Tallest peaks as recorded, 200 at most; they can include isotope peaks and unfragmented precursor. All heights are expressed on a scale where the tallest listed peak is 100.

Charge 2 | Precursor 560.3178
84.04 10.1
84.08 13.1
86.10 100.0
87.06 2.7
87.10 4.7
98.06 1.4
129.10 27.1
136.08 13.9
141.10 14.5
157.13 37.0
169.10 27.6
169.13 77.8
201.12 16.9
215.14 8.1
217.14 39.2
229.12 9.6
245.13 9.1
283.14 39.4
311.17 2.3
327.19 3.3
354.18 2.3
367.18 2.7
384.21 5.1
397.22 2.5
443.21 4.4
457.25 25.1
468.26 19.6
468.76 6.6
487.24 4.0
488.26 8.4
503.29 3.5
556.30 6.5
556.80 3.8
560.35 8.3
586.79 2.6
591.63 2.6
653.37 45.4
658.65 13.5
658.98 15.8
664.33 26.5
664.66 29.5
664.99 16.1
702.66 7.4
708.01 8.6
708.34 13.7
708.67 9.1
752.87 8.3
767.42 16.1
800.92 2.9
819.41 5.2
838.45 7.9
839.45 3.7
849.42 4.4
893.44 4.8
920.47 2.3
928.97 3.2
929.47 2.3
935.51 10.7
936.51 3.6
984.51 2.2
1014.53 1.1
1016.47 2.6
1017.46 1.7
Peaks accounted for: 457.25: y4 | 653.37: y6 +PV | 327.19: y6^2+ | 767.42: y7 +N | 384.21: y7^2+ | 838.45: y8 +A | 935.51: y9 +P | 468.26: y9^2+ | 157.13: a2 | 283.14: int(PAN) | 311.17: int(NPV) | 84.04: imm(Q-NH3) | 86.10: imm(L/I) | 87.06: imm(N) | 87.10: imm(L/I) isotope | 468.76: y9^2+ isotope | 839.45: y8 isotope | 936.51: y9 isotope
Interpretation: ALPANPVPGQR 99%
Chemical formula: C49H82N16O14
Theoretical neutral mass: 1118.6196 Da
Bonds covered: 5 of 10
Source protein: Disintegrin and metalloproteinase domain-containing protein 19 (Adam19, O35674)
Organism: Mus musculus
Observed mass: 1118.621 Da
Stretches of unproven order: A1-L2, P6-V7, P8-R11

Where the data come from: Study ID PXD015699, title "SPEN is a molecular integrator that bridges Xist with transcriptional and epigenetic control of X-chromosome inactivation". Sample: Mus musculus. Sample details: material: nuclear extract; extract: GFP-trap immunoprecipitate. The proteins underwent trypsin digestion. Which instrument and fragmentation? Q Exactive HF-X and HCD.